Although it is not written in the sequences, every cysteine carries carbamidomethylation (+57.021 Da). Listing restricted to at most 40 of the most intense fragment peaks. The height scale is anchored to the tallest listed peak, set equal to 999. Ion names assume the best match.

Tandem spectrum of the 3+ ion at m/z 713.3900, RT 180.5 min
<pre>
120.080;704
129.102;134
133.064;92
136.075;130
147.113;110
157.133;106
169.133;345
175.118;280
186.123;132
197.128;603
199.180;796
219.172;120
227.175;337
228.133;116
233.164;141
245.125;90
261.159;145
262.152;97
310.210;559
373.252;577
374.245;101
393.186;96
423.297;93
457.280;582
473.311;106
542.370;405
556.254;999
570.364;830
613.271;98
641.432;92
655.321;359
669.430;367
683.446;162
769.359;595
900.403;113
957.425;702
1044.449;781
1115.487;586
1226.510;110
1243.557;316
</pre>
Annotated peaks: 175.118: y1 +R; 262.152: y2 +S; 393.186: y3 +M; 556.254: y4 +Y; 655.321: y5 +V; 769.359: y6 +N; 900.403: y7 +M; 957.425: y8 +G; 1044.449: y9 +S; 1115.487: y10 +A; 1243.557: y11 +Q; 227.175: b2 +LL; 423.297: b4 +PV; 683.446: b6 +IF; 245.125: y2-NH3; 1226.510: y11-NH3; 613.271: y11-H2O²⁺; 199.180: a2; 169.133: internal PV-CO; 197.128: internal PV; 228.133: internal VQ; 233.164: internal IF-CO; 261.159: internal IF; 310.210: internal LPV; 374.245: internal IFL; 457.280: internal PVIF; 473.311: internal VIFL; 570.364: internal PVIFL; 669.430: internal PVIFLV; 120.080: immonium F; 136.075: immonium Y
Ranking:
* LLPVIFLVQASGMNVYMSR (confidence 90%)
Monoisotopic mass: 2137.1428 Da
Precursor error: +2.5 ppm
Explained intensity: 87%
Backbone bonds with an ion: 14 of 18
Organism: Homo sapiens
Measured neutral mass: 2137.148 Da
Order not shown by the fragments: P3-V4, I5-F6, L7-V8

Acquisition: Derived from Homo sapiens. Sample conditions: run type: fraction series; strain: HEK293; material: cells; dose: 1 mg peptide; fraction: 06. Digestion of the proteins employed trypsin. Fragmentation was done with HCD.